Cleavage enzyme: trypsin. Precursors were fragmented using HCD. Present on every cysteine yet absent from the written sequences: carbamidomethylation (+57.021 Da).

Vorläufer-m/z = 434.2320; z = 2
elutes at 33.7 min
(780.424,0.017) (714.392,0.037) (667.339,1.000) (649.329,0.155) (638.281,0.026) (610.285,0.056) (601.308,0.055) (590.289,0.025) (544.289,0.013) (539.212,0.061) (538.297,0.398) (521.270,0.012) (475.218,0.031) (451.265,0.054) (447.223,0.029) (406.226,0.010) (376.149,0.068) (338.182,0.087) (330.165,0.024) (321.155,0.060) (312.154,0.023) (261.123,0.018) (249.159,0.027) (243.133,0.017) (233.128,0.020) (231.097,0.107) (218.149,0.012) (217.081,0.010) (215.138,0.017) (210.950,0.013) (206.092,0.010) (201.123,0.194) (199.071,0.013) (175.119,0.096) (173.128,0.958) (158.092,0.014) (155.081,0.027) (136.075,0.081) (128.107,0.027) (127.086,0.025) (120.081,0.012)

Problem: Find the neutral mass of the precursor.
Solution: Computed: 866.449 Da. Method: (m/z − 1.00728) × 2.

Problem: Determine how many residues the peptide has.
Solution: Residues: 7.

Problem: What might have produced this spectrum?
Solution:
* SLQ(deam)SLYR: 99%

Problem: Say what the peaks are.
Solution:
mz,ion
136.08,imm(Y)
158.09,y(1)-NH3
173.13,a(2)
175.12,y(1)
199.07,internal-Q(deam)S-H2O
201.12,b(2)
215.14,internal-LQ(deam)-CO
217.08,internal-Q(deam)S
243.13,internal-LQ(deam)
312.15,b(3)-H2O
321.16,y(2)-NH3
330.17,b(3)
338.18,y(2)
451.27,y(3)
521.27,y(4)-NH3
538.30,y(4)
649.33,y(5)-H2O
667.34,y(5)
780.42,y(6)

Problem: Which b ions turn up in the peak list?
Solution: b2 and b3.